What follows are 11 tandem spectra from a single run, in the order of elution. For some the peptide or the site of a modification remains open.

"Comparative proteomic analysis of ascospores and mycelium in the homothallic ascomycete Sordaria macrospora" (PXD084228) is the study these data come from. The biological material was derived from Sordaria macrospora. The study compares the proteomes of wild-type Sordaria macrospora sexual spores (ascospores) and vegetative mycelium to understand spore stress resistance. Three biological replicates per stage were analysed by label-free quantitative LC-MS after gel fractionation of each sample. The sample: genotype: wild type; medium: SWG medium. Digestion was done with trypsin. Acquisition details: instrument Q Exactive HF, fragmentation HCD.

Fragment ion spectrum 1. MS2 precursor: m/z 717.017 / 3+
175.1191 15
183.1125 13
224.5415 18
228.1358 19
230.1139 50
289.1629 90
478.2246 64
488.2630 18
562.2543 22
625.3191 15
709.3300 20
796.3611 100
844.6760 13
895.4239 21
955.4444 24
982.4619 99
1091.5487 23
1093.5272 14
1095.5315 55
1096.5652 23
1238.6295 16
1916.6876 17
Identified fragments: 175.12 (y1), 289.16 (y2), 478.22 (b8^2), 488.26 (b4), 562.25 (y5), 625.32 (b5), 709.33 (y6), 796.36 (y7), 895.42 (y8), 955.44 (b8), 982.46 (y9)
Assignment: (+27.99)-RFVGHTNDVLSVSFSADNR (prob. 85%)
Monoisotopic mass: 2148.0348 Da | Bonds covered: 10 of 18 | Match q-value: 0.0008 | Neutral mass: 2148.029 Da | Residues whose order the peaks leave open: R1-G4, T6-D8, V9-L10, S15-D17

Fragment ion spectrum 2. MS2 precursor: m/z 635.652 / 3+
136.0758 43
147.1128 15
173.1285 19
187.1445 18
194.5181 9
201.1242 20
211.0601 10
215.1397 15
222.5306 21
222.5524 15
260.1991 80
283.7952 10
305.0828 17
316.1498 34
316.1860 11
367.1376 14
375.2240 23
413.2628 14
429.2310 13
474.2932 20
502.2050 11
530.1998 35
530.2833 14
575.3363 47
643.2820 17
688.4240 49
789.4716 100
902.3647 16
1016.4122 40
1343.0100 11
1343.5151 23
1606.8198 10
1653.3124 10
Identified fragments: 136.08 (imm. Y), 147.11 (y1), 173.13 (LS-CO internal), 187.14 (TL-CO internal), 201.12 (LS internal), 215.14 (TL internal), 260.20 (y2), 316.15 (LSD internal), 316.19 (TLT internal), 367.14 (b4), 375.22 (y3), 474.29 (y4), 502.21 (a5), 530.20 (b5), 575.34 (y5), 643.28 (b6), 688.42 (y6), 789.47 (y7), 902.36 (b9), 1016.41 (b10)
Assignment: GGHDYLSDGNVTLTVDLK via the M+1 peak (prob. 98%)
Monoisotopic mass: 1902.9323 Da | Bonds covered: 12 of 17 | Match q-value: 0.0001 | Neutral mass: 1903.934 Da (M+1 peak) | Residues whose order the peaks leave open: G1-D4, S7-G9

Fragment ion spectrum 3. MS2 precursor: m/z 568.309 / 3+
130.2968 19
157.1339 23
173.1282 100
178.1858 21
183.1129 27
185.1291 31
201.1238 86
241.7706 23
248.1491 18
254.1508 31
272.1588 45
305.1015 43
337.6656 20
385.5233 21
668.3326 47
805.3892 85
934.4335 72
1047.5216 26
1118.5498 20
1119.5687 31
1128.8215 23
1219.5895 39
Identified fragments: 157.13 (LA-CO internal), 173.13 (a2), 183.11 (b2-H2O), 185.13 (LA internal), 201.12 (b2), 254.15 (SLA-H2O internal), 272.16 (SLA internal), 668.33 (y6), 805.39 (y7), 934.43 (y8), 1047.52 (y9), 1118.55 (y10), 1219.59 (y11)
Assignment: LSLAVTALEHTSSFAR (prob. 90%)
Monoisotopic mass: 1701.9050 Da | Bonds covered: 7 of 15 | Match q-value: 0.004 | Neutral mass: 1701.905 Da | Residues whose order the peaks leave open: L1-S2, L3-V5, T11-R16

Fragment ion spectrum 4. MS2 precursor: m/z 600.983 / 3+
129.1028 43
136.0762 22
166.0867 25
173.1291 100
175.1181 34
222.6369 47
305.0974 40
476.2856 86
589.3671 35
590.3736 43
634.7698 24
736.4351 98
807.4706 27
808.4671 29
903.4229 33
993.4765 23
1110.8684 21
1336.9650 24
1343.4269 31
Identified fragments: 175.12 (y1), 476.29 (y4), 589.37 (y5), 590.37 (y5+i), 736.44 (y6), 807.47 (y7), 808.47 (y7+i), 903.42 (b8-H2O)
Assignment: KGFTQEETAAFLTSLR via the M+2 peak (prob. 90%)
Monoisotopic mass: 1797.9261 Da | Bonds covered: 5 of 15 | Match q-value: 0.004 | Neutral mass: 1799.927 Da (M+2 peak) | Residues whose order the peaks leave open: K1-A9, T13-L15

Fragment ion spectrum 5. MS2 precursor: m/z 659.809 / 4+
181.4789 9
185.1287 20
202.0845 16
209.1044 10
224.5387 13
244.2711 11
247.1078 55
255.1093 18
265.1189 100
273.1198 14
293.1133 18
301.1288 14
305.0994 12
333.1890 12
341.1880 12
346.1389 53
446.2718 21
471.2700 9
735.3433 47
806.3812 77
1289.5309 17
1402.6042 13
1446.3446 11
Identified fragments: 185.13 (AL internal), 209.10 (HA internal), 255.11 (ANS-H2O internal), 265.12 (a2), 273.12 (ANS internal), 293.11 (b2), 301.13 (YH internal), 333.19 (y3), 346.14 (b3-H2O), 446.27 (y4), 735.34 (y6), 806.38 (y7), 1289.53 (y11), 1402.60 (y12)
Assignment: EYALANSLYHALC(+57.02)EGHAC(+57.02)EISAR via the M+1 peak (prob. 85%)
Monoisotopic mass: 2634.1955 Da | Bonds covered: 7 of 22 | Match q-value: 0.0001 | Neutral mass: 2635.207 Da (M+1 peak) | Residues whose order the peaks leave open: E1-Y2, A3-A11, C13-H16, C18-E19, S21-R23

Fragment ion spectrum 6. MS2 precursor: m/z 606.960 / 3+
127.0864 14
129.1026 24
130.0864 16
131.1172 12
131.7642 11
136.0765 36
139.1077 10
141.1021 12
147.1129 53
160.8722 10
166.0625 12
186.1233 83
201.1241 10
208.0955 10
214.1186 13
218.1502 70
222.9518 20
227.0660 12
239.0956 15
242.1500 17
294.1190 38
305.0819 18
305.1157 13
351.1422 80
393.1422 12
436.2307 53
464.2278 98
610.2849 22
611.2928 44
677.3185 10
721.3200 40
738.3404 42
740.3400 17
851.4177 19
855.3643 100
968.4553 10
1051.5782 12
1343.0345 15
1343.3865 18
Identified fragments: 129.10 (y1-H2O), 130.09 (y1-NH3), 136.08 (imm. Y), 147.11 (y1), 166.06 (b1), 201.12 (y2-NH3), 218.15 (y2), 242.15 (LQ internal), 294.12 (b2), 351.14 (b3), 393.14 (NYD internal), 436.23 (a4), 464.23 (b4), 610.28 (y5), 611.29 (b5), 721.32 (y6-NH3), 738.34 (y6), 740.34 (b6), 851.42 (y7), 855.36 (b7), 968.46 (b8)
Assignment: (+27.99)-HQGLFEDLLQNYDAK (prob. 90%)
Monoisotopic mass: 1817.8584 Da | Bonds covered: 12 of 14 | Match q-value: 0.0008 | Neutral mass: 1817.858 Da | Residues whose order the peaks leave open: N11-D13

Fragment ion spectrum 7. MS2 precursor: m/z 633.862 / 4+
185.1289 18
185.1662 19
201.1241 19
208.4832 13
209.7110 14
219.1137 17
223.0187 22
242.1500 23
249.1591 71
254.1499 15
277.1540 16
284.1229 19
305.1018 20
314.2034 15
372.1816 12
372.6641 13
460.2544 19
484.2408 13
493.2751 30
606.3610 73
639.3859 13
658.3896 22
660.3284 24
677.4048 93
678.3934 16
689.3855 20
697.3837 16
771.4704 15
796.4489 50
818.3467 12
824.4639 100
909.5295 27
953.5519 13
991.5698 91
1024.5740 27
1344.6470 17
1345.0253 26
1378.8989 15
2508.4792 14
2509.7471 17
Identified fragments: 185.13 (b2), 201.12 (y2-NH3), 219.11 (FA internal), 242.15 (LQ internal), 284.12 (PGE internal), 314.20 (TVL internal), 460.25 (FALQ internal), 484.24 (PGETV internal), 493.28 (y4), 606.36 (y5), 677.40 (y6), 689.39 (y14-H2O^2), 697.38 (b7), 796.45 (b8), 824.46 (y7), 909.53 (b9), 991.57 (b10-NH3), 1024.57 (y9)
Assignment: ALKPGETVLVQGTGGVSLFALQFAK via the M+1 peak (prob. 85%)
Monoisotopic mass: 2530.4159 Da | Bonds covered: 9 of 24 | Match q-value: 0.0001 | Neutral mass: 2531.419 Da (M+1 peak) | Residues whose order the peaks leave open: A1-L2, K3-T7, V10-V16, S17-L18, Q22-K25

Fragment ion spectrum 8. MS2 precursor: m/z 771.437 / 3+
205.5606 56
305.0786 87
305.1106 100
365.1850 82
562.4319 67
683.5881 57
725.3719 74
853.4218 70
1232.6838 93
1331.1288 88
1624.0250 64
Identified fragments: 365.19 (y3), 725.37 (y7), 853.42 (y8), 1232.68 (b13)
Assignment: VVGLHIIGLGSGEILQGFGVAM(+15.99)K via the M+1 peak (prob. 60%)
Neutral mass: 2311.289 Da (M+1 peak)

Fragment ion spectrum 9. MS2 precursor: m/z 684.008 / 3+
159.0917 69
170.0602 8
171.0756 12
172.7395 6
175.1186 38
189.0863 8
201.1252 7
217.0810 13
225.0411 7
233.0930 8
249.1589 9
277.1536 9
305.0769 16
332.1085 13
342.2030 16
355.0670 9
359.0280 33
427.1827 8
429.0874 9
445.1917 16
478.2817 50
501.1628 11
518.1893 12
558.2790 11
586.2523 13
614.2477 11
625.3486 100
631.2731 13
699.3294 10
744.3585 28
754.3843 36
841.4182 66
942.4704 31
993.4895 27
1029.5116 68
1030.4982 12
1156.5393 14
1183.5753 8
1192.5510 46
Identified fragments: 159.09 (imm. W), 171.08 (ST-H2O internal), 175.12 (y1), 189.09 (ST internal), 217.08 (SE internal), 249.16 (IY-CO internal), 277.15 (IY internal), 332.11 (SED internal), 342.20 (DLI internal), 445.19 (SEDL internal), 478.28 (y4), 518.19 (b4), 625.35 (y5), 631.27 (b5), 744.36 (b6), 754.38 (y6), 841.42 (y7), 942.47 (y8), 1029.51 (y9), 1192.55 (y10)
Assignment: WSEDLIIYSTSEFGFVR via the M+1 peak (prob. 99%)
Monoisotopic mass: 2047.9891 Da | Bonds covered: 11 of 16 | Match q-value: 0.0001 | Neutral mass: 2049.002 Da (M+1 peak) | Residues whose order the peaks leave open: W1-D4, G14-V16

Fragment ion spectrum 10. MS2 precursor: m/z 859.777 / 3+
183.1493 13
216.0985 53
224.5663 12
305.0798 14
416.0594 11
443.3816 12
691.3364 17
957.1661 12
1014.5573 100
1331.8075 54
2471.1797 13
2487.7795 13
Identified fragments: 216.10 (b2), 691.34 (y6), 1014.56 (y9)
Assignment: TNVASIYFM(+15.99)TSAFLPLLQASTER via the M+1 peak (prob. 60%)
Neutral mass: 2576.309 Da (M+1 peak)

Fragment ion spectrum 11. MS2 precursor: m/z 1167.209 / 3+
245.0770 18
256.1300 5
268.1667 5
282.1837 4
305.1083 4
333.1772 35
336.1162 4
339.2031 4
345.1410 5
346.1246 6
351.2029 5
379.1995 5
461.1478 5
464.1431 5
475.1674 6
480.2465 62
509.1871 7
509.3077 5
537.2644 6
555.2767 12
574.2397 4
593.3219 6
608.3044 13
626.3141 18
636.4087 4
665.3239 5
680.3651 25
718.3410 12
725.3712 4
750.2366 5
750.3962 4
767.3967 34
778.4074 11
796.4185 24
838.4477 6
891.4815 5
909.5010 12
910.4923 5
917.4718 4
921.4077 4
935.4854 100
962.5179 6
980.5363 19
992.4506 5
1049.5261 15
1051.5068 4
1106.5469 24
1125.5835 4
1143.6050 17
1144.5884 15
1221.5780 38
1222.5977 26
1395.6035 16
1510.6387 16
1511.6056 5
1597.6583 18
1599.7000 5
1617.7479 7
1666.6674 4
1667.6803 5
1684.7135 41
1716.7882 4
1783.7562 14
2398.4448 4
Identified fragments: no ion series assigned
Assignment: none found
Neutral mass: 3498.605 Da